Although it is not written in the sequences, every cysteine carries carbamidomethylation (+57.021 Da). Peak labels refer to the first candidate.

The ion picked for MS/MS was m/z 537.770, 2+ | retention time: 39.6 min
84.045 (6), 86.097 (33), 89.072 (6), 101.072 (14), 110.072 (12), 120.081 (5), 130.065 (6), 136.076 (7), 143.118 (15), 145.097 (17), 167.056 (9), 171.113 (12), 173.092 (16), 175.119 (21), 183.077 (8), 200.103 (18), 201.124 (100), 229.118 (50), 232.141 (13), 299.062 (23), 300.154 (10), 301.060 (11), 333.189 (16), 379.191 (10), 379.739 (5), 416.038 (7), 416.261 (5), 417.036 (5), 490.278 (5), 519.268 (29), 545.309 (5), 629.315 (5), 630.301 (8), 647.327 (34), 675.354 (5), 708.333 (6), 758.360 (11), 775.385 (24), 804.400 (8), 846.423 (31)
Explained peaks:
y1 +R 175.119
y2 +G 232.141
y3 +T 333.189
y4 +W 519.268
y5 +Q 647.327
y6 +Q 775.385
y7 +A 846.423
b2 +DL 229.118
b3 +A 300.154
y5-H2O 629.315
y5-NH3 630.301
y6-NH3 758.360
y6-H2O++ 379.191
a2 201.124
internal AQ 200.103
Q-NH3 immonium 84.045
L/I immonium 86.097
Q immonium 101.072
What it could be:
1. DLAQQWTGR (confident, 99%)
Molecular formula: C46H71N15O15
Theoretical neutral mass: 1073.5254 Da
Share of listed intensity explained: 69%
Stretches of unproven order: D1-L2

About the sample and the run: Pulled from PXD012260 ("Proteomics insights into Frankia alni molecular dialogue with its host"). Sample source (organism): Frankia alni ACN14a. Sample conditions: strain: ACN14a. Enzyme: trypsin. Which instrument? Q Exactive.